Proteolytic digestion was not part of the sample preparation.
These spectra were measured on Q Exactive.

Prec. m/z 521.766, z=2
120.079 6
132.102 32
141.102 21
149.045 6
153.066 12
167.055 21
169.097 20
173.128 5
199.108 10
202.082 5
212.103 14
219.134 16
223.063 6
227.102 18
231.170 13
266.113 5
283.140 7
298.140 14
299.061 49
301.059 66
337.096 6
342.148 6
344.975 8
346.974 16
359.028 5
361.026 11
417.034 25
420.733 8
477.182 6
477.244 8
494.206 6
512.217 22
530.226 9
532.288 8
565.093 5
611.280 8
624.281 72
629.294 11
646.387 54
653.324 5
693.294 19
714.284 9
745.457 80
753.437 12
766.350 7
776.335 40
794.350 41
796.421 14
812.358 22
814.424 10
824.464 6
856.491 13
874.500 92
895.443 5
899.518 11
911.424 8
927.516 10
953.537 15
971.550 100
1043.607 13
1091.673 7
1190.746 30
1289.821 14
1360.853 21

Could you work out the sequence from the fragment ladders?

Since the precursor at m/z 521.766 has charge 2+, its neutral mass is 1041.517 Da.

b ladder as read from the N-terminus, with a proton (1.007) as the base:
b2 212.103: +211.096 = a gap that may be N + P (this step gives no order)
b3 283.140: +71.037 = A
b5 477.244: +194.104 = maybe P + P
b6 624.281: +147.037 = M(+15.99)
b8 812.358: +188.077 = a gap that may be G + M, or S + T (this step gives no order)
b9 911.424: +99.066 = V
Gap between the last b ion and the whole peptide (MH+, less water): 113.09 = L/I

Putting the steps together: (211.096 Da)A(194.104 Da)M[Oxidation](188.077 Da)VL. This is not a full sequence. Any L could be I.

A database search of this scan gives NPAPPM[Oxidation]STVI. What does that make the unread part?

NP accounts for the 211.096 gap (calc. 211.096).
PP accounts for the 194.104 gap (calc. 194.106).
ST accounts for the 188.077 gap (calc. 188.080).
Total: 1041.516 Da calculated, 1041.517 Da from the precursor.

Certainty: 0.99
Peaks accounted for: y1 = 132.102; b2 = 212.103; y2 = 231.170; b3-17 = 266.113; b3 = 283.140; b5 = 477.244; b6 = 624.281; b8-18 = 794.350; b8 = 812.358; b9 = 911.424